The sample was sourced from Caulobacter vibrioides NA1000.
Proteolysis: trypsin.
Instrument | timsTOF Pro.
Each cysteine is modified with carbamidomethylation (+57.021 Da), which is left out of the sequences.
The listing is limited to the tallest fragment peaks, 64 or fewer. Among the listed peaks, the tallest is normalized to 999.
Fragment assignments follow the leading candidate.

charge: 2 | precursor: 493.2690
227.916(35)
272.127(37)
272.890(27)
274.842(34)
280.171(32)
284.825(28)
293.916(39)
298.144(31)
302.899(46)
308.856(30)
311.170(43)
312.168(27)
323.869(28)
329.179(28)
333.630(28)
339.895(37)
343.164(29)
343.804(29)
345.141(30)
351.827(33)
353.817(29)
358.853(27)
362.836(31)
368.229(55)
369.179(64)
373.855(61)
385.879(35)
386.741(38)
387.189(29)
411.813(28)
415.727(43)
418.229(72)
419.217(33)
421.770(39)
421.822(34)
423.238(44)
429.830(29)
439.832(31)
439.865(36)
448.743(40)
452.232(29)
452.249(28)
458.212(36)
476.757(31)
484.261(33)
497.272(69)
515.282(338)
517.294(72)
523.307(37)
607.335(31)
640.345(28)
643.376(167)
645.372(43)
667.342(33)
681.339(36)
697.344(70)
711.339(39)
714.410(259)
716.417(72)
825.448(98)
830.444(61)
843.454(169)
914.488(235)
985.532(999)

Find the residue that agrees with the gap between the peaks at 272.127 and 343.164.
A gap of 71.037 fits alanine (A), residue mass 71.037.

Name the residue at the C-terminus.
K, lysine.

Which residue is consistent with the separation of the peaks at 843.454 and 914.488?
The observed gap, 71.034, agrees with the residue mass of alanine (A), 71.037.

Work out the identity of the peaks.
985.53  parent
515.28  y5
714.41  y7
914.49  y9
843.45  y8
643.38  y6
825.45  y8-18
418.23  y4
497.27  y5-18
369.18  PAAE internal
368.23  AKPA internal
311.17  b7-18^2+
448.74  y9-18^2+
272.13  b3
484.26  parent-18^2+
343.16  b4
329.18  y3-18

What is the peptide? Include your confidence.
AAEAKPAAEK 99%

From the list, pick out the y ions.
y4, y5, y6, y7, y8 and y9.